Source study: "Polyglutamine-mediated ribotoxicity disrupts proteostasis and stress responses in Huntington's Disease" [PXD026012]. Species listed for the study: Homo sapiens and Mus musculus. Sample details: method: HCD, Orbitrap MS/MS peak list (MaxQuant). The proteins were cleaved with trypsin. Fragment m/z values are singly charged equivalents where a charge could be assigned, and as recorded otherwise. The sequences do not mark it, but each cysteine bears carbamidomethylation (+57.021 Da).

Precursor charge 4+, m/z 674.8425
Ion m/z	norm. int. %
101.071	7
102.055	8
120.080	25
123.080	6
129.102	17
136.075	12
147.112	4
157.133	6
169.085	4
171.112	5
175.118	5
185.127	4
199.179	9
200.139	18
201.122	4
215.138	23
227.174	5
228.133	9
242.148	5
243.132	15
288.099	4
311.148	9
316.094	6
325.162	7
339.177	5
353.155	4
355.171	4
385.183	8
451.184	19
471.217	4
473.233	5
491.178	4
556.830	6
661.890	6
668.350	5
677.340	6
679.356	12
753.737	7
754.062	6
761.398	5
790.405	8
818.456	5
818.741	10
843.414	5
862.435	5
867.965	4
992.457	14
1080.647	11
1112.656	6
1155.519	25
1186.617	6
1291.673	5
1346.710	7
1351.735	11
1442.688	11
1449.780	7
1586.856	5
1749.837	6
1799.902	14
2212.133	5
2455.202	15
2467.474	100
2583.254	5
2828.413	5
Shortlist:
  LEGDAALNKLFQQIYSDGSDEVKR | 90%
Formula: C117H186N32O41; Precursor mass error: -1.6 ppm; Bonds covered: 7 of 23; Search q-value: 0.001; From protein: Protein SGT1 homolog (Sugt1, Q9CX34); Residues: 274-297
Peak identities: 101.071 is Imm-Q, 102.055 is Imm-E, 120.080 is Imm-F, 136.075 is Imm-Y, 175.118 is y1, 215.138 is a2, 243.132 is b2, 761.398 is y20+++, 790.405 is y7, 818.741 is y22+++, 992.457 is y9, 1155.519 is y10, 2583.254 is y23